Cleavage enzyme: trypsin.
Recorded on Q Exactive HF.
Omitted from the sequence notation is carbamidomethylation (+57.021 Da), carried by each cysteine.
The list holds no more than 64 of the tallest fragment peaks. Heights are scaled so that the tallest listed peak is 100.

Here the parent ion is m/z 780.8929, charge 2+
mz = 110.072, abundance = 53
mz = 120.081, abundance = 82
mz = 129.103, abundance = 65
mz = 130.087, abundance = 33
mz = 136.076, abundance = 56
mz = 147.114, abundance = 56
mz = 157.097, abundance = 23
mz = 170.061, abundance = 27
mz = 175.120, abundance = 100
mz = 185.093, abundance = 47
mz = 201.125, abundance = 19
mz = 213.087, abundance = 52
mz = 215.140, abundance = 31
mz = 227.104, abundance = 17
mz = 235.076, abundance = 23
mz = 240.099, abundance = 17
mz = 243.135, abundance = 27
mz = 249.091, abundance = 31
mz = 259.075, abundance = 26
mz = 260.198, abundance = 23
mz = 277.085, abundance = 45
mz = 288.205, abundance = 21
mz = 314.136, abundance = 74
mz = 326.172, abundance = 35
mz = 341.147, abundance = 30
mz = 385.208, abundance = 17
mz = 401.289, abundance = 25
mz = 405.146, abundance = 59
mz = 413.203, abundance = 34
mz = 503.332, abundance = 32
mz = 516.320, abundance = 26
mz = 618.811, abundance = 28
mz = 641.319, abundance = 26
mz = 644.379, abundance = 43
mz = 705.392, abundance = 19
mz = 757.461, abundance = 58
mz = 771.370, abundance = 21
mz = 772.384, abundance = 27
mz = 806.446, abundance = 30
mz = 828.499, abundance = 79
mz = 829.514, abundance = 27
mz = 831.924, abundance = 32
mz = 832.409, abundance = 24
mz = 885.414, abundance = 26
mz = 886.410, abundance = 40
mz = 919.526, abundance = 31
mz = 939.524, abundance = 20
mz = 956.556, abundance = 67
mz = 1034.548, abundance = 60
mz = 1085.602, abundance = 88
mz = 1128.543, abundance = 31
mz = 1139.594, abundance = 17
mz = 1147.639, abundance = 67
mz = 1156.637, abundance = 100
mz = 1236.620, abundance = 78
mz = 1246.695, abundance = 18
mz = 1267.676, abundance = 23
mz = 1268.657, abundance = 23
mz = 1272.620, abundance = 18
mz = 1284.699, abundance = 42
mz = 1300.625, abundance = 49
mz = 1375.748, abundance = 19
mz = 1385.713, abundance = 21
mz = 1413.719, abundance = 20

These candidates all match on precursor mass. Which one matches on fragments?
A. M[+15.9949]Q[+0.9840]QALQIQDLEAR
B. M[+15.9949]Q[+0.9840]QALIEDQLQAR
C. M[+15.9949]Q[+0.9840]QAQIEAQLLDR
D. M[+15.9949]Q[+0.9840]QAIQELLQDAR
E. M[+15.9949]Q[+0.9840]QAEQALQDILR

E, M[+15.9949]Q[+0.9840]QAEQALQDILR.

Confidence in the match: confident
Fragment annotation: 175.12 y1, 288.21 y2, 401.29 y3, 516.32 y4, 644.38 y5, 757.46 y6, 828.50 y7, 956.56 y8, 1085.60 y9, 1156.64 y10, 1284.70 y11, 277.09 b2, 405.15 b3, 939.52 y8-NH3, 1267.68 y11-NH3, 213.09 b2-CH4SO, 259.08 b2-H2O, 341.15 b3-CH4SO, 249.09 a2, 772.38 precursor-NH3 2+